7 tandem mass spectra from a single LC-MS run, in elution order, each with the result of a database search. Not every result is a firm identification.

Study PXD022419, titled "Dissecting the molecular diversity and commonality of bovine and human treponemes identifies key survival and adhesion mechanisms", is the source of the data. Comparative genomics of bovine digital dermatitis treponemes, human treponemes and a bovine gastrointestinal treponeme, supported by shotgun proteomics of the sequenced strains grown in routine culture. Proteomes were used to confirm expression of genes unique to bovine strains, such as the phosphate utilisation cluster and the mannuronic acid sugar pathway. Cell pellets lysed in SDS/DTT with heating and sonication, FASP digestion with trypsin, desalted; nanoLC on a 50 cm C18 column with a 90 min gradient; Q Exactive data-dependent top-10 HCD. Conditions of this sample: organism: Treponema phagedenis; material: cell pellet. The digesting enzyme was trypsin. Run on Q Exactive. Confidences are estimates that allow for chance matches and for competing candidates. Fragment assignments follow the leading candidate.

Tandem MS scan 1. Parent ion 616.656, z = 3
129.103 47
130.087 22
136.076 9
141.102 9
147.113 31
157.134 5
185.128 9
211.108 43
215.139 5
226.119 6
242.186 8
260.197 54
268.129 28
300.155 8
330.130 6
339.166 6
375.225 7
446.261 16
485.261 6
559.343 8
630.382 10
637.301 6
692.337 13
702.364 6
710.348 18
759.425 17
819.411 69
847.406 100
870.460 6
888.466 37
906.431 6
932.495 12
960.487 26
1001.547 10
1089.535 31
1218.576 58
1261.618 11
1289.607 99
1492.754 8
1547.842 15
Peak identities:
129.103: y1-H2O+
130.087: y1-NH3+
147.113: y1+
157.134: int(AI-CO)
185.128: int(AI)
211.108: b2+
242.186: y2-H2O+
260.197: y2+
268.129: b3+
300.155: int(IAD)
330.130: int(EEA)
339.166: b4+
375.225: y3+
446.261: y4+
559.343: y5+
630.382: y6+
692.337: b7-H2O+
710.348: b7+
759.425: y7+
819.411: a8+
847.406: b8+
870.460: y8-H2O+
888.466: y8+
932.495: a9+
960.487: b9+
1001.547: y9+
1089.535: b10+
1218.576: b11+
1261.618: a12+
1289.607: b12+
1492.754: y13-NH3+
Best hit: IN[Ammonia-loss]GADKQHIEEAIADLK
Estimated probability: 0.75
Close rivals: none found

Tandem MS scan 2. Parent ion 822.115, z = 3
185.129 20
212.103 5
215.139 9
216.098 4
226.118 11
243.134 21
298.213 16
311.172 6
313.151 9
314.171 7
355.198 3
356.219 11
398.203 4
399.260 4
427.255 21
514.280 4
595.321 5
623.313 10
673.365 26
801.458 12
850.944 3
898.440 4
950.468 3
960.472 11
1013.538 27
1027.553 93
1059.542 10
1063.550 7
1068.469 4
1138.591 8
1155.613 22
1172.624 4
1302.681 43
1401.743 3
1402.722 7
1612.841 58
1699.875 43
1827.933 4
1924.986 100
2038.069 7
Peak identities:
185.129: b2+
212.103: int(PN)
215.139: int(LE-CO)
216.098: int(QS)
226.118: int(PQ)
243.134: int(LE)
298.213: b3+
311.172: int(PNV)
313.151: int(PQS)
355.198: int(PEK)
356.219: int(ILE)
398.203: int(SPNV)
399.260: a4+
427.255: b4+
514.280: y10++
623.313: int(PQSPNV)
673.365: y7+
801.458: y8+
1027.553: y10+
1138.591: y11-NH3+
1155.613: y11+
1302.681: y12+
1401.743: y13+
1612.841: y15+
1699.875: y16+
1827.933: y17+
1924.986: y18+
2038.069: y19+
Best hit: AILELPQSPNVFQPEKPSAVGSR
Estimated probability: 0.75
Close rivals: none found

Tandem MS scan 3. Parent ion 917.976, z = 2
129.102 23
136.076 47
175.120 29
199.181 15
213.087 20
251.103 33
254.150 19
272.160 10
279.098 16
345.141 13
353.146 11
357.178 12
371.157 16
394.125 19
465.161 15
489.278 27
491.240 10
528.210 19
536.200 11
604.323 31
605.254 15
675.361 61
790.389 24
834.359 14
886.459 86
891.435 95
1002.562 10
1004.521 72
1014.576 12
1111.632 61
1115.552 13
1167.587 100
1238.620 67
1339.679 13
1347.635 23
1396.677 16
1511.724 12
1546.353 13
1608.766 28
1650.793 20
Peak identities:
136.076: Y immonium
175.120: y1+
199.181: a2+
213.087: int(PN[Deamidated])
345.141: int(N[Deamidated]GTA)
371.157: int(PN[Deamidated]GT)
604.323: y6+
605.254: int(PN[Deamidated]GTAY)
675.361: y7+
790.389: y8+
891.435: y9+
1004.521: y10+
1167.587: y11+
1238.620: y12+
1339.679: y13+
1396.677: y14+
1511.724: y15+
1608.766: y16+
Best hit: ILPN[Deamidated]GTAYITDAGMIGAR
Estimated probability: 0.90
Close rivals: none found

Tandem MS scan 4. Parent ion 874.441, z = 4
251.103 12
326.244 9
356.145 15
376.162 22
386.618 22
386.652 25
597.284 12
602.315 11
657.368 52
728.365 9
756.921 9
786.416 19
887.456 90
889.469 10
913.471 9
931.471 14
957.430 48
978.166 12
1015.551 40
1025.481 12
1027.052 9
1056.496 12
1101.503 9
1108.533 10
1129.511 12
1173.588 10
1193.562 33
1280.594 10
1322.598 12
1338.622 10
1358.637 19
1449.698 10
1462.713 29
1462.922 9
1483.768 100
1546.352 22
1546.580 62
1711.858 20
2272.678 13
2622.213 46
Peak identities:
356.145: int(PEE)
376.162: b3+
657.368: y6+
786.416: y7+
887.456: y8+
931.471: b17-H2O++
978.166: y26+++
1015.551: y9+
1483.768: y13+
1711.858: y15+
Best hit: NNFSVGIEDDITHLNLPMPEEIKTEPTGNIR as its M+1 isotope
Estimated probability: 0.85
Close rivals: none found

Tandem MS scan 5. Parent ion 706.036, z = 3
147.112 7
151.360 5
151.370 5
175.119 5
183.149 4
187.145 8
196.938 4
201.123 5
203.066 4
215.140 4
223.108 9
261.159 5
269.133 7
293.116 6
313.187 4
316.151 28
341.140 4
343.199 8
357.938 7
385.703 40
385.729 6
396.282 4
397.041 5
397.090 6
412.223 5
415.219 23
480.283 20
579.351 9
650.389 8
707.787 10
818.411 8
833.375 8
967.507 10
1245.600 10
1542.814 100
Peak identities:
147.112: y1+
203.066: b2+
316.151: b3+
343.199: int(IQT)
415.219: b4+
480.283: y4+
579.351: y5+
650.389: y6+
1245.600: y11+
Best hit: SDIVIQTLSSYEEAVSVFK as its M+1 isotope
Estimated probability: 0.90
Close rivals: none found

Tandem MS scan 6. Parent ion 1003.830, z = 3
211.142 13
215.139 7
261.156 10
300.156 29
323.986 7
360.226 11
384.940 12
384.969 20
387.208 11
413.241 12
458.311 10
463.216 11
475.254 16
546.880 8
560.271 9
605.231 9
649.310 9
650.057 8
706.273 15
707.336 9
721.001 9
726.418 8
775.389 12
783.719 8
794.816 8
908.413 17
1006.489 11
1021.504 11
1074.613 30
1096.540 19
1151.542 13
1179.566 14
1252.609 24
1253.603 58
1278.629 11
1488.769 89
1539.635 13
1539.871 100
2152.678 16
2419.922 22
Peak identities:
463.216: y4+
649.310: y6+
706.273: b6+
908.413: y8+
1021.504: y9+
1179.566: y11+
1278.629: y12+
1488.769: y14+
Best hit: M[Oxidation]KN[Deamidated]GEEPQFTLNIPLVSAIMQSVSNDK as its M+2 isotope
Estimated probability: 0.90
Close rivals: none found

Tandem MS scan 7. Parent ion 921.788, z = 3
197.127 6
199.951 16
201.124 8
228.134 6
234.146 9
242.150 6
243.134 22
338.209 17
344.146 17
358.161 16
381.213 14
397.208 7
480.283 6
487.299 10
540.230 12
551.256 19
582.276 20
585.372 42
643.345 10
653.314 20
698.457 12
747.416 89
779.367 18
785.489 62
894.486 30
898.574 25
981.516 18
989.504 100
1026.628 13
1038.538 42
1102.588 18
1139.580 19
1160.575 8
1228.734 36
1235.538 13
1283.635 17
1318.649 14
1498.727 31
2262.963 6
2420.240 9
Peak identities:
228.134: int(LGG)
242.150: b2+
338.209: b3-NH3+
358.161: int(LED)
487.299: y5+
582.276: b5-NH3+
653.314: b6-NH3+
747.416: y7+
894.486: y8+
981.516: y9+
1038.538: y10+
1139.580: y11+
1283.635: y13+
1498.727: y16+
Best hit: QILEDAM[Oxidation]DFALGGTGSTGSFPYGAALR as its M+2 isotope
Estimated probability: 0.85
Close rivals: none found